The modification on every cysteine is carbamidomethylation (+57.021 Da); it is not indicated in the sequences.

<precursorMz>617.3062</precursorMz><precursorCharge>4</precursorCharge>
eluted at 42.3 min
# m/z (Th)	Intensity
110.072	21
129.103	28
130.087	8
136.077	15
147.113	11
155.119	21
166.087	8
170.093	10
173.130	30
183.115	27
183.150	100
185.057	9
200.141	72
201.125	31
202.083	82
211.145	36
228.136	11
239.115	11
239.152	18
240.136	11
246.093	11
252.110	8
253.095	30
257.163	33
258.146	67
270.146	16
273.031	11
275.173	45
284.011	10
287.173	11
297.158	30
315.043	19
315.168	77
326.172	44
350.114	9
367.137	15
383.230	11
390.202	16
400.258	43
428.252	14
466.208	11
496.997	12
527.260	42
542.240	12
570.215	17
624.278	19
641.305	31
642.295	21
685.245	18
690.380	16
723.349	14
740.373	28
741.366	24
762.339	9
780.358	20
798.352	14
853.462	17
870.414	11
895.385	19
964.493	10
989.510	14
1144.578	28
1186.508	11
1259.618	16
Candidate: ISNIPLDSETHN(deam)YQIVNHDQK
Posterior probability: 95%
Mods: deamidation on N12
Theoretical neutral mass: 2465.1823 Da
Bonds covered: 12 of 20
Protein: Kelch repeat and BTB domain-containing protein 7 (KBTBD7, Q8WVZ9)
Location: 547-567
Taxon: Homo sapiens
Neutral mass: 2465.196 Da
Peak labels:
* 183.150 = internal IP-28
* 202.083 = internal SN
* 315.168 = b3
* 200.141 = internal NI-28
* 258.146 = y2-17
* 275.173 = y2
* 326.172 = internal PLD
* 400.258 = a4
* 527.260 = y4
* 211.145 = internal IP
* 257.163 = y2-18
* 641.305 = y5
* 201.125 = b2
* 173.130 = a2
* 253.095 = internal HN(deam)
* 297.158 = b3-18
* 740.373 = y6
* 1144.578 = y9
* 129.103 = y1-18
* 183.115 = b2-18
* 110.072 = Imm-H
* 624.278 = y5-17
* 853.462 = y7
* 1259.618 = y10
* 390.202 = y3
* 136.077 = Imm-Y
* 367.137 = internal NHD
* 723.349 = y6-17
* 428.252 = b4
* 228.136 = internal NI
* 466.208 = internal VNHD
* 147.113 = y1
* 239.115 = internal TH
* 287.173 = a3
* 964.493 = y8-17
* 130.087 = y1-17
* 252.110 = internal NH

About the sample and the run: Biological source: Homo sapiens. Digestion enzyme: trypsin. Method used for fragmentation: HCD.